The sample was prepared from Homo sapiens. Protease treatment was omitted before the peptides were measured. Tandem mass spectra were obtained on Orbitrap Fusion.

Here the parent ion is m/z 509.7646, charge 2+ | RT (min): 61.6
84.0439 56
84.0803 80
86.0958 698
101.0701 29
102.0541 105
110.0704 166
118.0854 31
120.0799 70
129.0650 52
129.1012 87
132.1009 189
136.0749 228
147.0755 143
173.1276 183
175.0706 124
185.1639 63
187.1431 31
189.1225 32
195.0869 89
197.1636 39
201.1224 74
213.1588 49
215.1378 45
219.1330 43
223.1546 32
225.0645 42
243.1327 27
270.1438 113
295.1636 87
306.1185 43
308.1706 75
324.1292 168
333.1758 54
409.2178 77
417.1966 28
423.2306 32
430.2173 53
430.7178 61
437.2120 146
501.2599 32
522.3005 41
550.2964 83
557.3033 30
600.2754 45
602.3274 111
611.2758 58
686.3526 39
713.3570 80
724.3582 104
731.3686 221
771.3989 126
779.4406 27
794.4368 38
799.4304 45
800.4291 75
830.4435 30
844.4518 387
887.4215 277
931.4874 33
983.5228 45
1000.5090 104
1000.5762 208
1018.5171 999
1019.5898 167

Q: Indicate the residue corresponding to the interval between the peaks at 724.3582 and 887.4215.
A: Between the peaks lies a gap of 163.0633, matching tyrosine (Y), for which the residue mass is 163.0633.

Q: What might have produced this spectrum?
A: SSLEGHIYL
Confidence: 0.99

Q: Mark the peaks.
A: {"y1": 132.1009, "y2": 295.1636, "y5": 602.3274, "y6": 731.3686, "y7": 844.4518, "y8": 931.4874, "b2": 175.0706, "b4": 417.1966, "b6": 611.2758, "b7": 724.3582, "b8": 887.4215, "y6-H2O": 713.3570, "b3-H2O": 270.1438, "a2": 147.0755, "parent": 1018.5171, "internal SL-CO": 173.1276, "internal GH": 195.0869, "internal SL": 201.1224, "internal LE-CO": 215.1378, "internal LE": 243.1327, "internal EGH-H2O": 306.1185, "internal GHI": 308.1706, "internal EGH": 324.1292, "internal LEGH": 437.2120, "E-H2O immonium": 84.0439, "L/I immonium": 86.0958, "E immonium": 102.0541, "H immonium": 110.0704, "Y immonium": 136.0749}